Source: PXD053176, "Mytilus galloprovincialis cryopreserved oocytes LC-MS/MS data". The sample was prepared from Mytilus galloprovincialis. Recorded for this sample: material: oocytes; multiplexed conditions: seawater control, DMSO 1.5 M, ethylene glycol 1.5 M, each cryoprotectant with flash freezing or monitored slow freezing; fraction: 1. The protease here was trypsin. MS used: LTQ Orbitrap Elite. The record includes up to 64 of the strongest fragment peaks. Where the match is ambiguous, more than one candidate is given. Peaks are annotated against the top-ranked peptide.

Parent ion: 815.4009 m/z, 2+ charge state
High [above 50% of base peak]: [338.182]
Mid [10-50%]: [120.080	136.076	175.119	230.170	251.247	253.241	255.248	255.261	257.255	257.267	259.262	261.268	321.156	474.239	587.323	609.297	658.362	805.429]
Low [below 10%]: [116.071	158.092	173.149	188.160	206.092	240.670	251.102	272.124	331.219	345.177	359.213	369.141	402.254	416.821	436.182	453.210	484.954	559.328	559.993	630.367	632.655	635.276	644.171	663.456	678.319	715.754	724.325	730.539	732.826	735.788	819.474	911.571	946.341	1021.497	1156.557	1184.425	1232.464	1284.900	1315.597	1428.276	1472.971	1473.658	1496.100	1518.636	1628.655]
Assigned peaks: 120.080 imm. F | 136.076 imm. Y | 158.092 y1-17 | 175.119 y1 | 230.170 cleaved tag | 272.124 int. N[+0.9840]GV | 321.156 y2-17 | 331.219 a1 | 338.182 y2 | 359.213 b1 | 436.182 y3-17 | 453.210 y3 | 474.239 b2 | 559.328 a3 | 587.323 b3 | 609.297 y5 | 630.367 a4 | 658.362 b4 | 724.325 y6 | 805.429 b5 | 1021.497 b7 | 1156.557 y10
Best hit: [+229.1629]-EDLAFTN[+0.9840]GVDYR, confident
Formula: C69[13C]4H109N16[15N]O25
Precursor error: -0.8 ppm
Intensity explained: 56%
Bonds covered: 10 of 11
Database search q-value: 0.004
Species: Mytilus galloprovincialis
Precursor neutral mass: 1628.787 Da
Residues whose order the peaks leave open: G8-V9